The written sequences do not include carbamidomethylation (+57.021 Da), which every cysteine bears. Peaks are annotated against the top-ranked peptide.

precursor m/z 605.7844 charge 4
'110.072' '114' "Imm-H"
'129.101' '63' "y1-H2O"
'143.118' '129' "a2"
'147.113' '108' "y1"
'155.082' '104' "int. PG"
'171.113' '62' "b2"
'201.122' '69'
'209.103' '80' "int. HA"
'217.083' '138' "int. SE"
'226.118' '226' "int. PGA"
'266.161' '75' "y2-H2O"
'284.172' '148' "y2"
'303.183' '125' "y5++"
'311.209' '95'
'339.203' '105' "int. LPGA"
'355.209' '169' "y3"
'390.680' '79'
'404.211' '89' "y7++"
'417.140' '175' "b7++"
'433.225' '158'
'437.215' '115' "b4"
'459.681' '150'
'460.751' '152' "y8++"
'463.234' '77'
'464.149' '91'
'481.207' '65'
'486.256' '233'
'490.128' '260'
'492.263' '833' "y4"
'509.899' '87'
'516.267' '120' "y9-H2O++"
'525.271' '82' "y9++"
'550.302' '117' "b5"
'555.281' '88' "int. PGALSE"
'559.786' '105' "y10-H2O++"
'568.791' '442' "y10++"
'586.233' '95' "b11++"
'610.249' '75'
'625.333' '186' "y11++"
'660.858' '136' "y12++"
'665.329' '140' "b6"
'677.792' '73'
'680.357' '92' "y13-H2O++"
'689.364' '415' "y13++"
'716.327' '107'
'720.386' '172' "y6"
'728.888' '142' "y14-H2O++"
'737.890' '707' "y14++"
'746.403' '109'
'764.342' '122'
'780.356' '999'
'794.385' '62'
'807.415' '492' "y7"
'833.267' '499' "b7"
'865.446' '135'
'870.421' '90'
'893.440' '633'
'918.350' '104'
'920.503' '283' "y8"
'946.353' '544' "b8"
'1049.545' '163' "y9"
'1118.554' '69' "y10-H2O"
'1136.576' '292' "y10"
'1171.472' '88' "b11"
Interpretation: AVEHLDDLPGALSELSDLHAHK, carrying an iron(III) ion in place of three protons (+52.911 Da) at an undetermined site
Confidence in the match: very likely, 90%
Source protein: Hemoglobin subunit alpha (HBA, P01966) | Protein positions: 70-91 | Precursor neutral mass: 2419.108 Da

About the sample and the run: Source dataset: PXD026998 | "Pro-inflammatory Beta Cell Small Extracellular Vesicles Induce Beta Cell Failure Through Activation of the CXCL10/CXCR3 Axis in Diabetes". The sample originates from Mus musculus. Sample conditions: strain: MIN6; material: small extracellular vesicles from beta cells. Digest: trypsin. Instrument = Orbitrap Fusion Lumos; fragmentation = HCD.